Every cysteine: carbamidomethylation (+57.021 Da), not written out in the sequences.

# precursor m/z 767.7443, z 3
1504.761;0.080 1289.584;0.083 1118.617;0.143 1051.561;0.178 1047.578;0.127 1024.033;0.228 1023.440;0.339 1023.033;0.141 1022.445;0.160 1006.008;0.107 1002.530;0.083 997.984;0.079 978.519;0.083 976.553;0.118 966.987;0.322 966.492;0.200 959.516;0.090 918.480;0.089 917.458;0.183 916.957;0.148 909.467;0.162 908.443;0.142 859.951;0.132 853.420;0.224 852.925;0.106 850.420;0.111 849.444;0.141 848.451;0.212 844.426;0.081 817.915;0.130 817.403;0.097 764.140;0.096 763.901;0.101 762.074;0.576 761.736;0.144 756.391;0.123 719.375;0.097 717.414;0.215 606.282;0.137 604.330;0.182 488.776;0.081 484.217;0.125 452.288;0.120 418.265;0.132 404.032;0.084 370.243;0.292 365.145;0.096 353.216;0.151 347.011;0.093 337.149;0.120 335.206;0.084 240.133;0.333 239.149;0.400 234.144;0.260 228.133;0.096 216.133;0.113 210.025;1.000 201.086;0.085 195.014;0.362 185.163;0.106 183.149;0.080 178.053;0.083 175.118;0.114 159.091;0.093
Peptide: QKIVQAEGEAEAAKMLGEALSK (confidence 0.99)
Intensity explained: 51%
Backbone bonds with an ion: 14 of 21
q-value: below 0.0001
Protein match: Prohibitin-2 (PHB2, Q99623)
Location: 223-244
Protein's organism: Homo sapiens
Precursor neutral mass: 2300.211 Da
Residues whose order the peaks leave open: Q1-K2, G8-E11, G17-E18, A19-L20, S21-K22
Explained peaks: prec-NH3+++ = 762.074, b2-H2O = 239.149, b2-NH3 = 240.133, y19++ isotope = 966.987, b3 = 370.243, y2 = 234.144, y7 = 717.414, y8 = 848.451, y19++ = 966.492, y18++ isotope = 917.458, y6 = 604.330, b3-NH3 = 353.216, y18++ = 916.957, prec-H2O+++ = 761.736, y11 = 1118.617, y18-NH3++ = 908.443, y20++ = 1023.033, b16++ = 849.444, y4 = 418.265, y10 = 1047.578, b4-NH3 = 452.288, y9 = 976.553, y2-H2O = 216.133, y17++ = 852.925, y16++ = 817.403, internal VQ = 228.133, y9-NH3 = 959.516, internal AE = 201.086, y9++ = 488.776, y15 = 1504.761

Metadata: Species in the dataset: Homo sapiens and Mus musculus. Digest: trypsin. Instrument: Q Exactive.